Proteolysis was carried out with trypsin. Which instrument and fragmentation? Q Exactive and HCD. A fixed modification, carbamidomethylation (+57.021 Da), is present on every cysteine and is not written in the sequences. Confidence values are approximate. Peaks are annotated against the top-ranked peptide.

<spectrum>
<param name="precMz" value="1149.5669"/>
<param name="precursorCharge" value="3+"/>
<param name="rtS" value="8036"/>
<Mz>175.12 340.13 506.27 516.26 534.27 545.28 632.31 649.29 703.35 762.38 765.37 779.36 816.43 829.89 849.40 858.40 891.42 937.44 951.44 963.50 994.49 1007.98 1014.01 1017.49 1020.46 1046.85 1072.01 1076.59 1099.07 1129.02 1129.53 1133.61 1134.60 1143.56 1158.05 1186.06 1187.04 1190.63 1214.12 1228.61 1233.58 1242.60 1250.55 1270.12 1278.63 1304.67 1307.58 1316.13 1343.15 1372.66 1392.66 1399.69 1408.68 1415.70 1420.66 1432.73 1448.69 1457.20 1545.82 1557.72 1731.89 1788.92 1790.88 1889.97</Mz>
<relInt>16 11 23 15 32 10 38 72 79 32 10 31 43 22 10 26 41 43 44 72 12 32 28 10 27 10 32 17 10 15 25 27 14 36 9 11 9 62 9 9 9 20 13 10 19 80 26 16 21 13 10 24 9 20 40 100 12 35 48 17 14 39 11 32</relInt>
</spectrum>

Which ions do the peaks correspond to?
| m/z | ion |
|---|---|
| 175.12 | y1 |
| 340.13 | int(SHD) |
| 506.27 | a5 |
| 516.26 | b5-H2O |
| 534.27 | b5 |
| 545.28 | y4 |
| 632.31 | y5 |
| 649.29 | b6 |
| 703.35 | y6 |
| 762.38 | b7 |
| 779.36 | b14++ |
| 816.43 | y7 |
| 829.89 | b15++ |
| 849.40 | b16-H2O++ |
| 858.40 | b16++ |
| 891.42 | b8 |
| 951.44 | b17++ |
| 963.50 | y8 |
| 1007.98 | b18++ |
| 1014.01 | y18++ |
| 1020.46 | b9 |
| 1072.01 | b19++ |
| 1076.59 | y9 |
| 1099.07 | y20++ |
| 1129.02 | b20++ |
| 1129.53 | b20++ isotope |
| 1133.61 | y10 |
| 1143.56 | precursor-H2O+++ |
| 1190.63 | y11 |
| 1214.12 | y22++ |
| 1233.58 | b23-H2O++ |
| 1242.60 | b23++ |
| 1250.55 | b11 |
| 1270.12 | y23-NH3++ |
| 1278.63 | y23++ |
| 1304.67 | y12 |
| 1307.58 | b12 |
| 1316.13 | b24++ |
| 1343.15 | y24++ |
| 1372.66 | b25++ |
| 1392.66 | a13 |
| 1399.69 | y25++ |
| 1415.70 | y13-NH3 |
| 1420.66 | b13 |
| 1432.73 | y13 |
| 1448.69 | y26-NH3++ |
| 1457.20 | y26++ |
| 1545.82 | y14 |
| 1557.72 | b14 |
| 1731.89 | y15 |
| 1788.92 | y16 |
| 1889.97 | y17 |

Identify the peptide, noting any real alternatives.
{"(-17.03)-QVVSHDLEEETGLHTGWIQNGGLFIASNQQR": "99%"}

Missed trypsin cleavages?
Zero missed sites.

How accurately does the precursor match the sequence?
Theoretical m/z = 1149.5623, thus error = +4.0 ppm.

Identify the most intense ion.
The ion y13 gives the peak at m/z 1432.73; it corresponds to the last 13 residues (QNGGLFIASNQQR), charge 1+.

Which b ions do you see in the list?
b5, b6, b7, b8, b9, b11, b12, b13, b14, b15, b16, b17, b18, b19, b20, b23, b24 and b25.